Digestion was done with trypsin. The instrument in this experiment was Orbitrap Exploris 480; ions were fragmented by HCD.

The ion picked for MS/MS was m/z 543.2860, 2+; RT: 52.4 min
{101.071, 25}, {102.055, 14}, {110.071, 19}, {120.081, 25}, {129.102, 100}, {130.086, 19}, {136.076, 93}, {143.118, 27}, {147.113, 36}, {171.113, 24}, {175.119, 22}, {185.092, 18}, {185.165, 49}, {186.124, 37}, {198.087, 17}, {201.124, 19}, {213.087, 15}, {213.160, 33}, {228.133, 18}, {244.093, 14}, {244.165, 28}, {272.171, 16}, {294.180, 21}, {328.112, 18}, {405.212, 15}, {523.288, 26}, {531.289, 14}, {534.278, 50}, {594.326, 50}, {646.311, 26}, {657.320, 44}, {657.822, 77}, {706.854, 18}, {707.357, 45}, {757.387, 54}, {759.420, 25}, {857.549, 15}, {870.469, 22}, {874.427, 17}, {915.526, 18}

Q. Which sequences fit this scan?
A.
  QSLYATQFK [0.99]

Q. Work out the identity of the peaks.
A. y1 = 147.11; y2 = 294.18; y4 = 523.29; y5 = 594.33; y6 = 757.39; y7 = 870.47; y1-18 = 129.10; y1-17 = 130.09; y3-17 = 405.21; b2-18 = 198.09; b6-18 = 646.31; a1 = 101.07; parent-18^2 = 534.28; immonium F = 120.08; immonium Y = 136.08